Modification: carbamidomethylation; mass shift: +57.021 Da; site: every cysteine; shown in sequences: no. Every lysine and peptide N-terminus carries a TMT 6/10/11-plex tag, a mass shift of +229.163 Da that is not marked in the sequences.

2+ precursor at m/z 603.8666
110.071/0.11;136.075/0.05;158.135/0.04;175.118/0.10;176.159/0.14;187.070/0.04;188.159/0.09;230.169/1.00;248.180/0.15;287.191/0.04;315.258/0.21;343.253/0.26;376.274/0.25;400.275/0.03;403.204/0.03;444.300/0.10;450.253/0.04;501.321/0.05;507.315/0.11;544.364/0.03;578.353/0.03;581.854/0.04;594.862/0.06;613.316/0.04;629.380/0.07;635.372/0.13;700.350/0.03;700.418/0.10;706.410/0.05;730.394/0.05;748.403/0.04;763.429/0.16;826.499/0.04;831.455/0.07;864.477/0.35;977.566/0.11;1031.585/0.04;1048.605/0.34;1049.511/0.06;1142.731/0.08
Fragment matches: {"376.274": "y1", "507.315": "y2", "578.353": "y3", "635.372": "y4", "706.410": "y5", "763.429": "y6", "864.477": "y7", "343.253": "b1", "444.300": "b2", "501.321": "b3", "629.380": "b5", "700.418": "b6", "831.455": "b7", "315.258": "a1", "594.862": "prec-H2O^2", "230.169": "intact tag"}
Suggested sequence: ITGAGAMK
ID confidence: 99%
Mods: only the fixed ones | Chemical formula: C47[13C]8H97N11[15N]2O14S | Precursor error: -1.8 ppm | Share of listed intensity explained: 63% | Bond coverage: 7 of 7 | Source protein: SSD domain-containing protein (NEMVEDRAFT_v1g199749, A7RNK5) | Species: Nematostella vectensis | Precursor neutral mass: 1205.719 Da

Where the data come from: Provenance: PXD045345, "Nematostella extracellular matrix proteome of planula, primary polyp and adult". Taxon: Nematostella vectensis. Sample conditions: material: decellularized mesoglea (extracellular matrix). Digestion protease: trypsin. Which instrument? Q Exactive.